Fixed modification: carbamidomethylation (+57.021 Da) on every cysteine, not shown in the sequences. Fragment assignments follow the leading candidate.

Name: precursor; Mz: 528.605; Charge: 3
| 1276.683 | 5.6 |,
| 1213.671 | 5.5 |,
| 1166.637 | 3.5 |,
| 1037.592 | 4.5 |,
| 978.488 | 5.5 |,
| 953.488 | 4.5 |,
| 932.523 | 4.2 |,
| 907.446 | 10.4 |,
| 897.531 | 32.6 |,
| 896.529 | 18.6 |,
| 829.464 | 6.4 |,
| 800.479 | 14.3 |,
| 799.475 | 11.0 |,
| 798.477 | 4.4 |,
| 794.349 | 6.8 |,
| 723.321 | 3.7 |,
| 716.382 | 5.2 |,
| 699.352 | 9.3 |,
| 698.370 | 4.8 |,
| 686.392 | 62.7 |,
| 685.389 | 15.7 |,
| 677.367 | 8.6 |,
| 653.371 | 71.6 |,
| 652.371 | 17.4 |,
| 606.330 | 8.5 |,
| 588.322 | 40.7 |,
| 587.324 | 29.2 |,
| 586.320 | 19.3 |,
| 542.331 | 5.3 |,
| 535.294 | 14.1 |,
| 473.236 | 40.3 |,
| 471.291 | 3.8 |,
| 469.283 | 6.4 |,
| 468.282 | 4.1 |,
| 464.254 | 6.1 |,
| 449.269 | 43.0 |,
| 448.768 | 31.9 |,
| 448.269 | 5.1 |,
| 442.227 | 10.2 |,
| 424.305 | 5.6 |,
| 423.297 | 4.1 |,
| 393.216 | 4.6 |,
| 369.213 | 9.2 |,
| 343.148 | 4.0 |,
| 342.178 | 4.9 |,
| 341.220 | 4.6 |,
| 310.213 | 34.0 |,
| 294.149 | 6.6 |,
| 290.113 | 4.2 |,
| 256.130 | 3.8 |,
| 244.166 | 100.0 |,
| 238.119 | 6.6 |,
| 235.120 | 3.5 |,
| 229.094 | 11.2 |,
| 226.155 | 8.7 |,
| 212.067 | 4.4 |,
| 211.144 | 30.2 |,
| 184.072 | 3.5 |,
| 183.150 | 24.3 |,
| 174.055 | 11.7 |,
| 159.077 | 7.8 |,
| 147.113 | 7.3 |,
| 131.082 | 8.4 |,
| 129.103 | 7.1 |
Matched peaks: 147.113 -> y1, 294.149 -> y2, 393.216 -> y3, 464.254 -> y4, 535.294 -> y5, 606.330 -> y6, 677.367 -> y7, 932.523 -> y10, 1166.637 -> y12, 290.113 -> b2, 723.321 -> b6, 794.349 -> b7, 907.446 -> b8, 978.488 -> b9, 129.103 -> y1-H2O, 471.291 -> y5-CH4SO, 542.331 -> y6-CH4SO
Putative peptide: AW[Dioxidation]QPHAALAAAAVM[Oxidation]K - toss-up, 40%
Neutral mass: 1582.793 Da

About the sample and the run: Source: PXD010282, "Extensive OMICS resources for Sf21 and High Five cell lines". The study covers Spodoptera frugiperda and Trichoplusia ni. The protease used was trypsin. The software merged each recognised isotope cluster into one peak at charge 1.